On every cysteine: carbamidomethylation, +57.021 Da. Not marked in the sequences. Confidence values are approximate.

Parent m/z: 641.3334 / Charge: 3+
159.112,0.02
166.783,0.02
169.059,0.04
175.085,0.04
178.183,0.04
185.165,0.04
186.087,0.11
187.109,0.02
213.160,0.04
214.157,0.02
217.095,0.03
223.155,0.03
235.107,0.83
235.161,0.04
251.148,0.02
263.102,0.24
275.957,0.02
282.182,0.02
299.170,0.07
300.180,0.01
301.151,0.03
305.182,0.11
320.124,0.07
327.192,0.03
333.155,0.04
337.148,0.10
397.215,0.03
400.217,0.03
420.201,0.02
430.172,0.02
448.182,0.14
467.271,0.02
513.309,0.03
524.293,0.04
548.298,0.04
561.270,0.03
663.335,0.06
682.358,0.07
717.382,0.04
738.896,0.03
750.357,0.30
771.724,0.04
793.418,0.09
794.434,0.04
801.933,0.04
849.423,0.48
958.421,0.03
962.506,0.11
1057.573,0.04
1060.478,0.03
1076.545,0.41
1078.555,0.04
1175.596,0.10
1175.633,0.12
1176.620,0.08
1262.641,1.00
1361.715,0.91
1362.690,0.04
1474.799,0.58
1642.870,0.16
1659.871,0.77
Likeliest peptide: DFGQIVSVNIVSDKDTGK (prob. 0.99)
Molecular formula: C83H136N22O30
Monoisotopic mass: 1920.9793 Da
Backbone bonds with an ion: 14 of 17
Source protein: Heterogeneous nuclear ribonucleoprotein 87F (Hrb87F, P48810)
Species: Drosophila melanogaster
Precursor neutral mass: 1920.978 Da
Interpreted peaks: 185.165 = IV-CO internal | 186.087 = GQ internal | 187.109 = y2-NH3 | 213.160 = IV internal | 235.107 = a2 | 263.102 = b2 | 299.170 = GQI internal | 301.151 = SVN internal | 305.182 = y3 | 320.124 = b3 | 333.155 = FGQ internal | 400.217 = VSVN internal | 420.201 = y4 | 430.172 = b4-H2O | 448.182 = b4 | 548.298 = y5 | 561.270 = b5 | 663.335 = y6 | 750.357 = y7 | 793.418 = y15-NH3²⁺ | 801.933 = y15²⁺ | 849.423 = y8 | 962.506 = y9 | 1076.545 = y10 | 1175.633 = y11 | 1262.641 = y12 | 1361.715 = y13 | 1474.799 = y14 | 1642.870 = y16-NH3 | 1659.871 = y16

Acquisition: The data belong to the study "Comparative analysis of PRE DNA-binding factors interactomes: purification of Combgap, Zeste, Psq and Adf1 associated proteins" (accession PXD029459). The specimen is from Drosophila melanogaster. Recorded for this sample: strain: S2 cells; material: nuclear extract; extract: immunoprecipitation eluate. The peptides come from proteins digested with trypsin. Data were collected on Orbitrap Fusion Lumos.